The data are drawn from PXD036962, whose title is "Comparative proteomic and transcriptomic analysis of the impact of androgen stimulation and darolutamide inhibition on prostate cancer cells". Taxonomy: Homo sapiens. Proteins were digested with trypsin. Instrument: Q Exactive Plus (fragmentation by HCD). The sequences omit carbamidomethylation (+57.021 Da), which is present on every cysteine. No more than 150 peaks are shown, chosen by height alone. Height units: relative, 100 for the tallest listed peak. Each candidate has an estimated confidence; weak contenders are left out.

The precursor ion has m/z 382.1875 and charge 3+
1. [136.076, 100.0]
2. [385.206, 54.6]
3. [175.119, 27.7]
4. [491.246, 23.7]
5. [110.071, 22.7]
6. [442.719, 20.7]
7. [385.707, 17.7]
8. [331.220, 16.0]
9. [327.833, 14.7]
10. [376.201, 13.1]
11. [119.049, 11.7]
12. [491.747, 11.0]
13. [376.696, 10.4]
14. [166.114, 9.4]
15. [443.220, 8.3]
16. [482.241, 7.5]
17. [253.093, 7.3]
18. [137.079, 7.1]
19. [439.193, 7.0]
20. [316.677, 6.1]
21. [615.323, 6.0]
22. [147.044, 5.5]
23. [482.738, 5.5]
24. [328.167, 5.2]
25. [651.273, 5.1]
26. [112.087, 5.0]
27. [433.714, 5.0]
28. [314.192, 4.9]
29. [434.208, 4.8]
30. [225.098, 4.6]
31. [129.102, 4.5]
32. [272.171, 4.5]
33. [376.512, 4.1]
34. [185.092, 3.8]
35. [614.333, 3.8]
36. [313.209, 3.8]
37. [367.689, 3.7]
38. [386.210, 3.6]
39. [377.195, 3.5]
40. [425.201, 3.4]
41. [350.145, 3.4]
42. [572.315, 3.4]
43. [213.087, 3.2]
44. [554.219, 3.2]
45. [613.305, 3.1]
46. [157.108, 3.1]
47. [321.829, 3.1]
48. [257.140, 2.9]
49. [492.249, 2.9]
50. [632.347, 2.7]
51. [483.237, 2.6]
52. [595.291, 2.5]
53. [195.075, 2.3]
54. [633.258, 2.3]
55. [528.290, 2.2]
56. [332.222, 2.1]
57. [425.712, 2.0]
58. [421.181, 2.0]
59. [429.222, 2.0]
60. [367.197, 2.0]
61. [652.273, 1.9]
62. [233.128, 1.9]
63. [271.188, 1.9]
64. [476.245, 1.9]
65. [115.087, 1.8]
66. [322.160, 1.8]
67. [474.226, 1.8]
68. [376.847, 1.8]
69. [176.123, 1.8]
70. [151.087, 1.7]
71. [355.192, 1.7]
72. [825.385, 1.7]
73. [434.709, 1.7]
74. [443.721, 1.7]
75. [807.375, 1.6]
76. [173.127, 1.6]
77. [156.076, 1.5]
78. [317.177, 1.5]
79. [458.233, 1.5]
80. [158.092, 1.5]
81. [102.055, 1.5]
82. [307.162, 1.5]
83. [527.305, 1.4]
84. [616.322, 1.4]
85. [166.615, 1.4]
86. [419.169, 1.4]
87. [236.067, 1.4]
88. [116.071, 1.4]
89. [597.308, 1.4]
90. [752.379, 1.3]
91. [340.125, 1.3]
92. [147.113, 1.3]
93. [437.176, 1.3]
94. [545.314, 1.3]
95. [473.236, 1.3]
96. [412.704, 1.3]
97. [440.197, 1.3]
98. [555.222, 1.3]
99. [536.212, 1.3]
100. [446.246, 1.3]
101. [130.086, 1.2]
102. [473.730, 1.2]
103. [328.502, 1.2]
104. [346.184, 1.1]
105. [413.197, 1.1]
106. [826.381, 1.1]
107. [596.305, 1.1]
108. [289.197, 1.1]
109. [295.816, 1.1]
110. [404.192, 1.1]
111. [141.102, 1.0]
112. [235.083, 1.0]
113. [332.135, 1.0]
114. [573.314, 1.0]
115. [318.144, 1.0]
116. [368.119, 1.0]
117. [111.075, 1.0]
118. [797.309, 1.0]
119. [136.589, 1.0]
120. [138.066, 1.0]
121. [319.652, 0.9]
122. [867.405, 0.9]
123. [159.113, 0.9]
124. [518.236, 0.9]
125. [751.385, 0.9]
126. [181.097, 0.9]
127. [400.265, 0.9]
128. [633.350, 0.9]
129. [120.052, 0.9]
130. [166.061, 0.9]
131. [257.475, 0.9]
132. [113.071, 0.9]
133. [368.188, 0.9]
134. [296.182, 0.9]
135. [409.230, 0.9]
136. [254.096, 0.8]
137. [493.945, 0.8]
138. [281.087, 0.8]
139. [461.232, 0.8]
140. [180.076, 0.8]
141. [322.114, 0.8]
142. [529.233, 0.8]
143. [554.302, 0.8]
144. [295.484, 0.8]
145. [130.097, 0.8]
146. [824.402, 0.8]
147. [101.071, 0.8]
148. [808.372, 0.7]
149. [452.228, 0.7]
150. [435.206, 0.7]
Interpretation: YPDHSVDRR
Probability: 0.99
Not ruled out: none close
Error: -1.3 ppm; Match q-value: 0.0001; Protein: Scaffold attachment factor B1 (SAFB, Q15424)
Peak assignments:
110.071	immonium H
111.075	immonium H M+1
112.087	immonium R-NH3
136.076	immonium Y
137.079	immonium Y M+1
157.108	y1-H2O
158.092	y1-NH3
166.114	y2++
166.615	y2++ M+1
175.119	y1
176.123	y1 M+1
185.092	int PD-CO
213.087	int PD
225.098	int HS
233.128	a2
253.093	int DH
254.096	int DH M+1
257.140	y6+++
257.475	y6+++ M+1
295.484	y7+++
313.209	y2-H2O
314.192	y2-NH3
316.677	y5++
317.177	y5++ M+1
322.114	int DHS-H2O
327.833	y8+++
328.167	y8+++ M+1
328.502	y8+++ M+2
331.220	y2
332.222	y2 M+1
340.125	int DHS
350.145	int PDH
376.201	y6-H2O++
376.512	p-NH3+++
376.696	y6-NH3++
376.847	p-NH3+++ M+1
377.195	y6-NH3++ M+1
385.206	y6++
385.707	y6++ M+1
386.210	y6++ M+2
429.222	y3-NH3
433.714	y7-H2O++
434.208	y7-NH3++
434.709	y7-NH3++ M+1
435.206	y7-NH3++ M+2
437.176	int PDHS
439.193	int DHSV
440.197	int DHSV M+1
442.719	y7++
443.220	y7++ M+1
443.721	y7++ M+2
446.246	y3
458.233	int SVDR
482.241	y8-H2O++
482.738	y8-H2O++ M+1
483.237	y8-H2O++ M+2
491.246	y8++
491.747	y8++ M+1
492.249	y8++ M+2
527.305	y4-H2O
528.290	y4-NH3
545.314	y4
614.333	y5-H2O
615.323	y5-NH3
616.322	y5-NH3 M+1
632.347	y5
633.350	y5 M+1
651.273	int PDHSVD
652.273	int PDHSVD M+1
752.379	y6-NH3
867.405	y7-NH3